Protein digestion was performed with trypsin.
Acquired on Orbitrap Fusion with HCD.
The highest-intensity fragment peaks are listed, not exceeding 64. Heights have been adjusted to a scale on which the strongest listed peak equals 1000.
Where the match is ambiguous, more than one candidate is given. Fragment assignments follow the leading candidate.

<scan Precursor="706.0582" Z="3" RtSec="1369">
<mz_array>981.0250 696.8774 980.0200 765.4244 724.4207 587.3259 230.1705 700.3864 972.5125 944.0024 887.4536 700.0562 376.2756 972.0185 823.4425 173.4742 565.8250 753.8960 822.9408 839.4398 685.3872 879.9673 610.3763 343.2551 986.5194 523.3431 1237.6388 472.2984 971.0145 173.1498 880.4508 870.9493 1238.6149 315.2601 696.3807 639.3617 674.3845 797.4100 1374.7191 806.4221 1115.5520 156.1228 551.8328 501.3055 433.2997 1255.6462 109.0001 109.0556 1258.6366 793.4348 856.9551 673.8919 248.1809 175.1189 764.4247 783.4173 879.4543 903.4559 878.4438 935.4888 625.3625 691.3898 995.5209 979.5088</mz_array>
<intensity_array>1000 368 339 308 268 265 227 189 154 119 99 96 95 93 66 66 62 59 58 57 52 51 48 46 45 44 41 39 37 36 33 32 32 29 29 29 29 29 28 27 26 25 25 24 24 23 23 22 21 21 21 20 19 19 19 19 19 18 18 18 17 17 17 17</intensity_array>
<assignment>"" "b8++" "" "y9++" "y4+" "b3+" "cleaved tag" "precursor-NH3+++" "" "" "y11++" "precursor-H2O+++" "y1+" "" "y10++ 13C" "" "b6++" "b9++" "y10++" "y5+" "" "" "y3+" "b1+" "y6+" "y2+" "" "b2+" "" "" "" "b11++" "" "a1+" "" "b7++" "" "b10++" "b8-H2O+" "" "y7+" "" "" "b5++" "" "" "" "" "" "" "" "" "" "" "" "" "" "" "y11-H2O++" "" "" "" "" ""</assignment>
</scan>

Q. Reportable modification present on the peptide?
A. Yes, specifically a TMT 6/10/11-plex tag on the N-terminus, a TMT 6/10/11-plex tag on K5 and a TMT 6/10/11-plex tag on K12.

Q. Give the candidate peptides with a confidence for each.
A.
#1 [TMT6plex]-LEDGK[TMT6plex]EFDNSFK[TMT6plex] - secure